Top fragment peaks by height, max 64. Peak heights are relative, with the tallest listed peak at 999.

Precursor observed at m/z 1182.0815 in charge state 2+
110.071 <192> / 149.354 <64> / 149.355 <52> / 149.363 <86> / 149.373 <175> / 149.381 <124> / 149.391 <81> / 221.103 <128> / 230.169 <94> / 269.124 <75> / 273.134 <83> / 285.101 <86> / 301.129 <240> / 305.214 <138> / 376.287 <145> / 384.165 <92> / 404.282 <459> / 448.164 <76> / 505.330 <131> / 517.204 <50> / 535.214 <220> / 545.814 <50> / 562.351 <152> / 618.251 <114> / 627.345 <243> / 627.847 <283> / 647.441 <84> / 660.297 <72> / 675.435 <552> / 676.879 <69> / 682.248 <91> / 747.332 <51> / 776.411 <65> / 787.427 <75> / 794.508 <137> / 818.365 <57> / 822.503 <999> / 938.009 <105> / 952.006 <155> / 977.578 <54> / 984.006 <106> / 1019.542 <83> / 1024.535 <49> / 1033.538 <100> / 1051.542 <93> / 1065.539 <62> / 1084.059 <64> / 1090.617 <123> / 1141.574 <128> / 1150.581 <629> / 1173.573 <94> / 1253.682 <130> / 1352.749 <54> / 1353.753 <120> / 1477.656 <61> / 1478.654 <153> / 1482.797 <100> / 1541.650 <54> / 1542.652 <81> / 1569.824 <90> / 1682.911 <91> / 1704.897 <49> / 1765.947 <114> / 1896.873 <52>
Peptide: (tmtpro)-VTGLFPGNYVESIM(ox)HYTD
Confidence: 99%
Formula: C101[13C]7H160N22[15N]2O33S; Share of listed intensity explained: 49%; Source protein: Abl interactor 1 (ABI1, Q8IZP0); Residues: 491-508; Observed mass: 2362.148 Da; Order not shown by the fragments: P6-N8, E11-I13, H15-D18
Annotated peaks: 822.503: b5, 675.435: b4, 404.282: b1, 535.214: y4, 110.071: imm(H), 562.351: b3, 376.287: a1, 305.214: intact tag, 794.508: a5, 505.330: b2, 1253.682: b9, 1090.617: b8, 618.251: y5-CH4SO, 1173.573: precursor-NH3^2, 682.248: y5, 647.441: a4, 1542.652: y13 M+1, 448.164: internal-M(ox)HY, 269.124: internal-PGN, 660.297: internal-PGNYVE, 1477.656: y13-CH4SO, 818.365: y7-CH4SO, 1352.749: b10, 1541.650: y13, 517.204: y4-H2O

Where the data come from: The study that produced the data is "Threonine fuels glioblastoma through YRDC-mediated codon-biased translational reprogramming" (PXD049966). Sampled organism(s): Homo sapiens. Conditions of this sample: strain: GSC456; material: glioblastoma stem cells; health: glioblastoma; fraction: 04. Protease: trypsin. Spectra from Orbitrap Fusion Lumos, fragmentation method HCD.